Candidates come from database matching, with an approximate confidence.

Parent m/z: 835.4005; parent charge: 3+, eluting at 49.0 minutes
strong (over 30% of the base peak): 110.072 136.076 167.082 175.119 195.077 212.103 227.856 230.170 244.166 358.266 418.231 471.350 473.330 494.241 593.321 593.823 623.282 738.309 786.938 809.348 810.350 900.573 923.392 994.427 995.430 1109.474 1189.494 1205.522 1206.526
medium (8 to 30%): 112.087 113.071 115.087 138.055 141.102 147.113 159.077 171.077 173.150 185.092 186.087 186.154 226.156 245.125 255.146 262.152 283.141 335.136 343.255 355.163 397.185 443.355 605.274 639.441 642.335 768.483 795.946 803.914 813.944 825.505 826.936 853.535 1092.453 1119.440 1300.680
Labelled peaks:
175.119	y1
262.152	y2
494.241	y4
623.282	y5
738.309	y6
809.348	y7
923.392	y8
994.427	y9
1205.522	y11
471.350	b2
639.441	b4
768.483	b5
825.505	b6
593.321	b10(2+)
245.125	y2-NH3
605.274	y5-H2O
443.355	a2
283.141	int PNA
355.163	int PAEG
397.185	int NPNA
112.087	imm R-NH3
230.170	whole tag
593.823	b10(2+) iso1
Top hit: K(tmt)LPAEGSTGDNPNANADEMTSR
Probability: 95%
Formula: C98[13C]4H167N30[15N]O40S; Error: -0.6 ppm; Intensity explained: 41%; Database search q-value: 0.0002; Measured neutral mass: 2503.180 Da; Residues whose order the peaks leave open: K1-L2, P3-A4, S7-D10, P12-N13, M19-T20

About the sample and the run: Organism(s): Drosophila melanogaster. Sample conditions: extract: iPOND streptavidin pull-down of EdU-labelled nascent chromatin; multiplexed conditions: EdU pulse and thymidine chase replicates. Protease used: trypsin. The fragmentation method was HCD.